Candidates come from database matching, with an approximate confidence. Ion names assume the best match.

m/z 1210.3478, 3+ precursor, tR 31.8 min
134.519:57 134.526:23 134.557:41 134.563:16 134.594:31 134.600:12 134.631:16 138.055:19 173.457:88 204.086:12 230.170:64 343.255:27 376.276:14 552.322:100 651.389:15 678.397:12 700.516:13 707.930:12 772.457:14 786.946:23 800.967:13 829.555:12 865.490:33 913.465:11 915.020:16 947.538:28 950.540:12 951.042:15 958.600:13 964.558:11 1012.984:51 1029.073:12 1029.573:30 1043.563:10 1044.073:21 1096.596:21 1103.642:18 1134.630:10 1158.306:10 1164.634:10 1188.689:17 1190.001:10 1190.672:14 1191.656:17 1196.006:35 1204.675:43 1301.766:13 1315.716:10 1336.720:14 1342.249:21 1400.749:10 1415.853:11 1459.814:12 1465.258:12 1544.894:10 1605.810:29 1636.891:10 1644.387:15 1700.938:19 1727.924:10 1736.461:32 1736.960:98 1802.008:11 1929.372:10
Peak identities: 376.276 is y1 | 678.397 is y5 | 947.538 is y8 | 1103.642 is y9 | 552.322 is y9^2 | 1459.814 is y12 | 786.946 is y13^2 | 950.540 is y16^2 | 1043.563 is y18^2 | 1164.634 is y20^2 | 1400.749 is y24^2 | 1465.258 is y25^2 | 343.255 is b1 | 700.516 is b2 | 829.555 is b3 | 958.600 is b4 | 1188.689 is b6 | 1301.766 is b7 | 651.389 is b7^2 | 707.930 is b8^2 | 772.457 is b9^2 | 800.967 is b10^2 | 865.490 is b11^2 | 915.020 is b12^2 | 964.558 is b13^2 | 1029.073 is b14^2 | 1204.675 is p-17^3 | 230.170 is whole tag | 951.042 is y16^2 isotope | 1029.573 is b14^2 isotope | 1044.073 is y18^2 isotope
Interpretation: [TMT6plex]-IK[TMT6plex]EETEIIEGEVVEIQIDRPATGTGSK[TMT6plex]
Probability correct: 99%
PTMs: a TMT 6/10/11-plex tag on the N-terminus, a TMT 6/10/11-plex tag on K2 and a TMT 6/10/11-plex tag on K27 | Molecular formula: C150[13C]12H273N36[15N]3O53 | Backbone bonds with an ion: 18 of 26 | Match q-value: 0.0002 | From protein: RuvB-like 2 (RUVBL2, Q9Y230) | Protein positions: 131-157 | Measured neutral mass: 3628.022 Da | Order not fixed by the main ion series: T5-E6, Q16-D18, P20-T22, G23-S26

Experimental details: Organism(s): Homo sapiens. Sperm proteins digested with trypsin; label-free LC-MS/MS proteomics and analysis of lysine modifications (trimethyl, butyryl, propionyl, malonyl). Sample details: material: sperm from semen; clinical group: normal. The peptides result from digestion with trypsin. Run on Orbitrap Fusion, fragmented with HCD.